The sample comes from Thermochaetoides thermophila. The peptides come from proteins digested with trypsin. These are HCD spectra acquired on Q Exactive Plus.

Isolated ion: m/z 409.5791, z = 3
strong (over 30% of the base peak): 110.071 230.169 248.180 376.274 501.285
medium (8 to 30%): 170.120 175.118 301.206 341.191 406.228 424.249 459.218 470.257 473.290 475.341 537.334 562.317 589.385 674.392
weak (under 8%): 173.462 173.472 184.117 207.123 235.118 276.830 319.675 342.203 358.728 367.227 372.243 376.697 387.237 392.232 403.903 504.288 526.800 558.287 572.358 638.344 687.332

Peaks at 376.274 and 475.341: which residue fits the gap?
The residue matching the gap of 99.067 is valine (V), residue mass 99.068.

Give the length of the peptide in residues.
Peptide length = 7 residues.

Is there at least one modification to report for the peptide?
Yes. Modification(s): a TMT 6/10/11-plex tag on the N-terminus and a TMT 6/10/11-plex tag on K7.

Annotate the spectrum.
376.274 y1, 475.341 y2, 589.385 y3, 301.206 b1, 372.243 b2, 501.285 b3, 638.344 b4, 319.675 b4++, 376.697 b5++, 572.358 y3-NH3, 473.290 a3, 403.903 precursor-NH3+++, 110.071 Imm-H, 230.169 whole tag

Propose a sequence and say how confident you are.
* [+229.1629]-AAEHNVK[+229.1629] (very strong)

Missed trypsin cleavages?
No site was missed.